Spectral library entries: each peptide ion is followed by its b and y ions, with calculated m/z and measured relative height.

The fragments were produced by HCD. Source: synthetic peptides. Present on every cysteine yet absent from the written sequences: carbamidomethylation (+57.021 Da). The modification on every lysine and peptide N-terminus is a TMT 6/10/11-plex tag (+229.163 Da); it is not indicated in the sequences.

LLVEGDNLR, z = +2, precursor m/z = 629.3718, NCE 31
175.119 33 y1
288.203 7 y2
343.254 48 b1
402.246 100 y3
456.338 36 b2
517.273 2 y4
555.407 30 b3
574.294 35 y5
684.449 34 b4
703.337 17 y6
741.471 6 b5
802.405 23 y7
856.498 69 b6
915.489 40 y8
970.541 24 b7
1083.625 12 b8

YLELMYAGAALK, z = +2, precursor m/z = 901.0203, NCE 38
376.276 74 y1
393.234 72 b1
489.360 38 y2
506.318 40 b2
560.397 32 y3
631.434 13 y4
635.360 100 b3
688.456 47 y5
748.444 72 b4
759.493 38 y6
879.485 58 b5
922.556 33 y7
1042.548 24 b6
1053.596 23 y8
1113.585 16 b7
1166.681 14 y9
1170.607 12 b8
1241.644 11 b9
1295.723 10 y10
1312.681 9 b10
1408.807 7 y11
1425.765 3 b11

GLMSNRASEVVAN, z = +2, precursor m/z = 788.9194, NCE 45
133.061 36 y1
204.098 15 y2
287.192 55 b1
400.276 55 b2
444.750 18 b6^2
523.784 16 b8^2
531.316 76 b3
588.306 100 b9^2
618.348 30 b4
637.840 15 b10^2
687.374 12 b11^2
732.391 32 b5
1175.604 13 b9

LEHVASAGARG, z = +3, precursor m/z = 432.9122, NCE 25
305.182 91 b3^2
343.254 1 b1
354.716 46 b4^2
360.199 13 y4
390.234 31 b5^2
413.220 3 y9^2
431.236 14 y5
433.750 11 b6^2
472.297 27 b2
518.268 63 y6
589.305 100 y7
609.356 73 b3
688.374 12 y8
708.424 1 b4

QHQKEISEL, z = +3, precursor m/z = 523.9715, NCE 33
132.102 18 y1
248.147 12 b2^2
261.145 5 y2
312.177 23 b3^2
348.177 12 y3
358.229 14 b1
461.261 2 y4
490.806 41 b4^2
495.288 34 b2
555.327 100 b5^2
606.843 4 y8^2
611.869 68 b6^2
623.346 2 b3
655.385 36 b7^2
719.906 36 b8^2
947.561 7 y6
1075.620 2 y7

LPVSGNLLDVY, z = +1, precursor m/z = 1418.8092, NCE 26
343.254 19 b1
539.375 16 b3
626.407 10 b4
683.429 5 b5
797.472 15 b6
880.441 1 y8
910.556 30 b7
1023.640 41 b8
1076.562 54 y10
1138.667 100 b9
1237.735 82 b10

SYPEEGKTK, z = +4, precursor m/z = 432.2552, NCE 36
376.276 12 y1
416.252 11 y7^3
417.794 3 y3^2
446.305 39 y4^2
477.323 11 y2
480.266 100 b2
510.826 72 y5^2
575.348 71 y6^2
623.874 28 y7^2